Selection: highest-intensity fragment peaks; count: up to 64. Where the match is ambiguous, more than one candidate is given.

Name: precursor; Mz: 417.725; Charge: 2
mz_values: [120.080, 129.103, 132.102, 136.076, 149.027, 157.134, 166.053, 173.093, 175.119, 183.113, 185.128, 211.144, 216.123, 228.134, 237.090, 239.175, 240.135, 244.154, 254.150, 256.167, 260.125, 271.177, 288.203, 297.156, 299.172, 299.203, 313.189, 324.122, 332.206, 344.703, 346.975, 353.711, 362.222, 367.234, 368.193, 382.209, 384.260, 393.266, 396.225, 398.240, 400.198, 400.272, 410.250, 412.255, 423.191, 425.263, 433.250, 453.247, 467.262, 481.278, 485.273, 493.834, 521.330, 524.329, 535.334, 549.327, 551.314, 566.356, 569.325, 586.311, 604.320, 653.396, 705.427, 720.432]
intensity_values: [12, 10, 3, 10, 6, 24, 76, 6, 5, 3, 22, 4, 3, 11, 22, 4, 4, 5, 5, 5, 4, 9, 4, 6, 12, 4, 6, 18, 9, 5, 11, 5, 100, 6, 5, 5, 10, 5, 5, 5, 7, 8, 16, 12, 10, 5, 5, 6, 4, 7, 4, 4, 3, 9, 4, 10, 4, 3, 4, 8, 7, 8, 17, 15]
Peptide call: LAAGVVSAM(ox)
ID confidence: firm
Formula: C35H63N9O12S | Monoisotopic mass: 833.4317 Da | Intensity explained: 36% | Backbone bonds with an ion: 7 of 8 | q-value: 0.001 | Observed mass: 833.435 Da
Matched peaks: 166.053: y1 +M(ox), 237.090: y2 +A, 324.122: y3 +S, 423.191: y4 +V, 185.128: b2 +LA, 256.167: b3 +A, 313.189: b4 +G, 412.255: b5 +V, 173.093: y2-CH4SO, 260.125: y3-CH4SO, 157.134: a2, 384.260: a5, 228.134: internal-AGV, 299.172: internal-AAGV

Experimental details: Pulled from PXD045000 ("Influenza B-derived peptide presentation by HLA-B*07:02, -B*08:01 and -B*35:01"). The sample analysed here came from Homo sapiens. Recorded for this sample: strain: C1R.B*35:01; material: B-lymphoblastoid cells; genotype: transfected with HLA-B*35:01; treatment: uninfected; extract: HLA class I peptides immunopurified with W6/32 antibody; fraction: pool 6. Digestion protocol: none (no protease). Instrument: Q Exactive.